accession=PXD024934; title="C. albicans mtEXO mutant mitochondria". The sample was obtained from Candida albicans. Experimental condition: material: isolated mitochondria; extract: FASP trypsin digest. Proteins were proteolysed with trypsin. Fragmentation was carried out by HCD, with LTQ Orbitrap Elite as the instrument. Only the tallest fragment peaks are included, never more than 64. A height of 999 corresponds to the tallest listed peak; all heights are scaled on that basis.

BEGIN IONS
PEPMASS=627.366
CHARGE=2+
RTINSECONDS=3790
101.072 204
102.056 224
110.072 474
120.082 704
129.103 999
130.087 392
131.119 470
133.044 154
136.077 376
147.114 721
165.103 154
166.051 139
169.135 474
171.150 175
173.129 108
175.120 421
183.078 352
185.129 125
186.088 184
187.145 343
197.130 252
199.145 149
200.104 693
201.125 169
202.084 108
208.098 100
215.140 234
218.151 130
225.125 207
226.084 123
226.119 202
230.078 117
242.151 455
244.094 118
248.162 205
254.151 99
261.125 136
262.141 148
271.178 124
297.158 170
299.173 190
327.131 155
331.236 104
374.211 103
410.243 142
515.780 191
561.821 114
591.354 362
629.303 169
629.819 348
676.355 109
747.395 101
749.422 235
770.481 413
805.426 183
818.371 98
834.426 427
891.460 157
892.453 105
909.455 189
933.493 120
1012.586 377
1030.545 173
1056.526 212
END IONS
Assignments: y1-H2O+ = 129.103; y1+ = 147.114; b2+ = 242.151; y7+ = 770.481; y1-NH3+ = 130.087; y10+ = 1012.586; b2-NH3+ = 225.125; y2+ = 248.162; imm(Q) = 101.072; b3+ = 299.173; int PQA = 297.158; int PQAL = 410.243; a3+ = 271.178; y11-H2O++ = 561.821
Likeliest peptide: IQGANPQALITK, highly likely
PTMs: none; Monoisotopic mass: 1252.7139 Da; Intensity explained: 30%; Cleavages seen: 5 of 11; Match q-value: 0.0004; Observed mass: 1252.717 Da; Residues whose order the peaks leave open: I1-Q2, A4-N5, P6-I10